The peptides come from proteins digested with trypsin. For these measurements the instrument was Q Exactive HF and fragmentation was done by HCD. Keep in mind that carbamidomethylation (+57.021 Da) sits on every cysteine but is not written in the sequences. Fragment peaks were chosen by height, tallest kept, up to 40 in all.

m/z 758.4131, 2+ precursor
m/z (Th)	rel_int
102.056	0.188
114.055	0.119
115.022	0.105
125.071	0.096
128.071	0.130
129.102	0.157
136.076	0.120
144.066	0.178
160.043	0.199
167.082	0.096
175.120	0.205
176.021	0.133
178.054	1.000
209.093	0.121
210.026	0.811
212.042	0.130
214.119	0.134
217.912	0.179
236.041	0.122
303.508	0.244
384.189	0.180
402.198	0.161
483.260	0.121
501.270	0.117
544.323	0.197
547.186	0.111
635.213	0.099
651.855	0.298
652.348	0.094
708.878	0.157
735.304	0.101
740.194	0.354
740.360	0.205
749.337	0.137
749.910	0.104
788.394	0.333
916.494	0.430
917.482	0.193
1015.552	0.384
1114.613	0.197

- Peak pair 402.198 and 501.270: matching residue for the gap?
  A difference of 99.072 is observed; it matches valine (V), residue mass 99.068.

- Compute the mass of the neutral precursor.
  1514.812 Da, the result of (m/z minus 1.00728) times 2.

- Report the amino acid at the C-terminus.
  That is arginine (R).

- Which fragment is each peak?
  102.056 (imm. E), 175.120 (y1), 214.119 (b2), 384.189 (b4-H2O), 402.198 (b4), 483.260 (b5-H2O), 501.270 (b5), 544.323 (y5), 651.855 (y12++), 708.878 (y13++), 749.910 (precursor-NH3++), 788.394 (y7), 916.494 (y8), 1015.552 (y9), 1114.613 (y10)

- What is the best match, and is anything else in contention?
  VNSTVVKEDNAAIR [0.99]

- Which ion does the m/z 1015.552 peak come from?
  The peak at m/z 1015.552 is y9: the last 9 residues (VKEDNAAIR), charge 1+.

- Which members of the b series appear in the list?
  b2, b4 and b5.